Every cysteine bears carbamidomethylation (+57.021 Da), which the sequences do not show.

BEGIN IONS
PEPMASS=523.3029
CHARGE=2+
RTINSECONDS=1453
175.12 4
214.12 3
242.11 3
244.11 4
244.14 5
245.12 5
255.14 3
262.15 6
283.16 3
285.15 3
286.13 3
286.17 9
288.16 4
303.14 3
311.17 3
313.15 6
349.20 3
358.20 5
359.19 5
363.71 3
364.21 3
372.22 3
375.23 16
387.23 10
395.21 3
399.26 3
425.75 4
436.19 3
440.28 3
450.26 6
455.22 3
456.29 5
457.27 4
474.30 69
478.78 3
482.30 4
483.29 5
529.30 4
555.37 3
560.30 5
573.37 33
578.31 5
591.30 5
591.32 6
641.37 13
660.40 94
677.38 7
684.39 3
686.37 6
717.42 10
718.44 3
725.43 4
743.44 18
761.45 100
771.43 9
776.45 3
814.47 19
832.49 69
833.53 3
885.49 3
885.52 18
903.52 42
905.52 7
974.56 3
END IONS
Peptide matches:
  AAAATSVVISR (99%)
Formula: C44H80N14O15 | Mass error: -1.4 ppm | Intensity explained: 76% | Cleavages seen: 10 of 10 | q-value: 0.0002 | Measured neutral mass: 1044.591 Da | Residues whose order the peaks leave open: none
Ion assignments: 175.12 y1 +R | 262.15 y2 +S | 375.23 y3 +I | 474.30 y4 +V | 573.37 y5 +V | 660.40 y6 +S | 761.45 y7 +T | 832.49 y8 +A | 903.52 y9 +A | 974.56 y10 +A | 214.12 b3 +AAA | 285.15 b4 +A | 244.14 y2-H2O | 245.12 y2-NH3 | 358.20 y3-NH3 | 456.29 y4-H2O | 457.27 y4-NH3 | 555.37 y5-H2O | 743.44 y7-H2O | 372.22 y7-H2O++ | 814.47 y8-H2O | 885.52 y9-H2O | 478.78 y10-H2O++ | 455.22 b6-H2O | 286.17 internal SVV | 359.19 internal ATSV

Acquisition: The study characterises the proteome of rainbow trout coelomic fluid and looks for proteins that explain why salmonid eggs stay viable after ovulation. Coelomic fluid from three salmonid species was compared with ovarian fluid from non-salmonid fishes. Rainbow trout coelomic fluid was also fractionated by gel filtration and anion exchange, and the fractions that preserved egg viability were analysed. Whole fluids stacked on NuPAGE gel and in-gel trypsin digested; HPLC fractions digested in solution. nanoLC on Aurora C18 column with 120 min (fluids) or 40 min (fractions) gradient, timsTOF Pro PASEF DDA. Digestion: trypsin. The instrument was timsTOF Pro.